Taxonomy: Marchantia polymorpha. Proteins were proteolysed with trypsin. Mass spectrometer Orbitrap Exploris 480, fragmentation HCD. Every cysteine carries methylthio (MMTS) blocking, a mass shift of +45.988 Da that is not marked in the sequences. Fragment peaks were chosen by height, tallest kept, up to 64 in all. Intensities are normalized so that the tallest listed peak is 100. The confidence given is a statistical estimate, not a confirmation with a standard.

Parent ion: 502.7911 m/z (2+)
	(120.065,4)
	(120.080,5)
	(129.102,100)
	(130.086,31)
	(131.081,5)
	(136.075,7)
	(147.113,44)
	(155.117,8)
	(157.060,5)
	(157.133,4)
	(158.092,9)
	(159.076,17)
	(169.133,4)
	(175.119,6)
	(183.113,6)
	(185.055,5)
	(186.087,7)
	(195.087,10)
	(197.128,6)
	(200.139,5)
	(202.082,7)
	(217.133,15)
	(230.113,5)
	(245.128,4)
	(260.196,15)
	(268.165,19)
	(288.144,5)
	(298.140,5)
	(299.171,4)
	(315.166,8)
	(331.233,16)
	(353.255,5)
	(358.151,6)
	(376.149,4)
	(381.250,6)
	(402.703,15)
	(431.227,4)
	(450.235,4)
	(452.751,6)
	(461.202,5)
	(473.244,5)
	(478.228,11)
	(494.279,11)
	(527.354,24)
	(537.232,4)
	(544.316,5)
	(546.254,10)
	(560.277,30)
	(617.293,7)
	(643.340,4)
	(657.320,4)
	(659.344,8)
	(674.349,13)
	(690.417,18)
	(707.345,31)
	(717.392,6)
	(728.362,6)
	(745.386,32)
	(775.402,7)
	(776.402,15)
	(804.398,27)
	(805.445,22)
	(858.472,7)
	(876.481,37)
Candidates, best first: {"KADYPVAIK": 0.99}
Modifications: none
Theoretical neutral mass: 1003.5702 Da
Mass error: -2.6 ppm
Intensity explained: 61%
Bonds covered: 8 of 8
Protein's organism: Marchantia polymorpha
Precursor neutral mass: 1003.568 Da
Residues whose order the peaks leave open: none
Peaks accounted for: 147.113 [y1]; 260.196 [y2]; 331.233 [y3]; 527.354 [y5]; 690.417 [y6]; 805.445 [y7]; 876.481 [y8]; 200.139 [b2]; 315.166 [b3]; 478.228 [b4]; 288.144 [b5^2]; 674.349 [b6]; 745.386 [b7]; 858.472 [b8]; 129.102 [y1-H2O]; 130.086 [y1-NH3]; 183.113 [b2-NH3]; 298.140 [b3-NH3]; 461.202 [b4-NH3]; 657.320 [b6-NH3]; 728.362 [b7-NH3]; 450.235 [a4]; 717.392 [a7]; 494.279 [p-NH3^2]; 169.133 [PV-CO internal]; 197.128 [PV internal]; 268.165 [PVA internal]; 376.149 [DYP internal]; 381.250 [PVAI internal]; 431.227 [YPVA internal]; 136.075 [imm. Y]
Likely also present: SNPFSSNPR, charge 2, m/z 503.24; its peaks: 175.119 [y1]; 202.082 [b2]; 473.244 [y4]; 560.277 [y5]; 707.345 [y6]; 804.398 [y7]